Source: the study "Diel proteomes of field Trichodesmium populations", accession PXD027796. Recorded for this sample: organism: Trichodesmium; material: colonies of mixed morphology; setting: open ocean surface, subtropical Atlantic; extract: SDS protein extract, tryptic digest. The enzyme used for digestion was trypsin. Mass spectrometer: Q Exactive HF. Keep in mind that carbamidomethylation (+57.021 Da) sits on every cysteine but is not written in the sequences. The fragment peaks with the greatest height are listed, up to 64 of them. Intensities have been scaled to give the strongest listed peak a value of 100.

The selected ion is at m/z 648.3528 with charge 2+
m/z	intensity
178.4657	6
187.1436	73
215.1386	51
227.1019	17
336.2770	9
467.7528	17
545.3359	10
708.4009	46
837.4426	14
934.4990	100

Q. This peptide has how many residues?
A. It has 11 residues.

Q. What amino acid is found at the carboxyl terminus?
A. Arginine (R).

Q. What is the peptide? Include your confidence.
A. TLFPEYSGLLR - 0.99

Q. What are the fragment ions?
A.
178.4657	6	n/a
187.1436	73	a2
215.1386	51	b2
227.1019	17	int(PE)
336.2770	9	n/a
467.7528	17	y8^2
545.3359	10	y5
708.4009	46	y6
837.4426	14	y7
934.4990	100	y8

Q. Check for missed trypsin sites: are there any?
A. No, none.

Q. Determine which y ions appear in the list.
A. y5, y6, y7 and y8.

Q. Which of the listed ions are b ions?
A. b2.

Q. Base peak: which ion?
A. Ion y8 is the peak at m/z 934.4990: the last 8 residues (PEYSGLLR), charge 1+.